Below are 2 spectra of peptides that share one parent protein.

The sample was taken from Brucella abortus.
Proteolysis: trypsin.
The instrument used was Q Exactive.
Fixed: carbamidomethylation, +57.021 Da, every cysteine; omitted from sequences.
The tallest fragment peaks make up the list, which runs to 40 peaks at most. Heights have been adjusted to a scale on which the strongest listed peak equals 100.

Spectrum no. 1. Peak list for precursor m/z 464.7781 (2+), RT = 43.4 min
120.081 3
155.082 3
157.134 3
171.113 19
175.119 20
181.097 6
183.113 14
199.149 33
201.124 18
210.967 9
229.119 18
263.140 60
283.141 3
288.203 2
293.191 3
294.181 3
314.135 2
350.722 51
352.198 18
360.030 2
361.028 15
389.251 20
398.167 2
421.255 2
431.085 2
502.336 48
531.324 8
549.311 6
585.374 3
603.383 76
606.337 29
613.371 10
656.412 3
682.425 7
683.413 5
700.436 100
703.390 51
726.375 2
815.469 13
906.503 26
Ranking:
1) IDPTLTLR (0.99)
Annotated peaks: 700.436 (y6), 603.383 (y5), 350.722 (y6^2+), 502.336 (y4), 175.119 (y1), 389.251 (y3), 201.124 (a2), 229.119 (b2), 815.469 (y7), 682.425 (y6-18), 683.413 (y6-17), 585.374 (y5-18), 293.191 (y5-18^2+), 288.203 (y2), 314.135 (internal DPT)
Probable second peptide in the scan: LIPGQFVR (2+), giving 421.255 (y3), 549.311 (y4), 606.337 (y5), 703.390 (y6)

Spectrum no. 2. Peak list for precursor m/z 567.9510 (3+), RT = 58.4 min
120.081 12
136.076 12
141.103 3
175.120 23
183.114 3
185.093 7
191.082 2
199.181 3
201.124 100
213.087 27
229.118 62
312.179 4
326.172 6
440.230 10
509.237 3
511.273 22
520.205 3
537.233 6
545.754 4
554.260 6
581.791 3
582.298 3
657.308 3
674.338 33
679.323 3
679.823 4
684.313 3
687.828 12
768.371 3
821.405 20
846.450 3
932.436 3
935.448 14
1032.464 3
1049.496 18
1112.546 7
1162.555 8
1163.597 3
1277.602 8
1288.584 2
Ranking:
1) DLVPDLNNFYAQHR (0.99)
Annotated peaks: 201.124 (a2), 229.118 (b2), 674.338 (y5), 213.087 (internal PD), 175.120 (y1), 511.273 (y4), 821.405 (y6), 1049.496 (y8), 935.448 (y7), 136.076 (immonium Y), 687.828 (y11^2+), 120.081 (immonium F), 440.230 (y3), 1277.602 (y10), 185.093 (internal PD-28), 326.172 (internal PDL), 554.260 (internal PDLNN), 312.179 (y2), 679.823 (y11-17^2+ 13C), 679.323 (y11-17^2+), 1032.464 (y8-17), 657.308 (y5-17), 582.298 (y9^2+ 13C), 581.791 (y9^2+)

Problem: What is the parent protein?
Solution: Succinate dehydrogenase iron-sulfur subunit (sdhB, Q57AZ5).

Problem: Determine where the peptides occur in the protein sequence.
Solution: IDPTLTLR (70-77), DLVPDLNNFYAQHR (124-137).

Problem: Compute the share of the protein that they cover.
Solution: 8% of the sequence (22 out of 259 residues).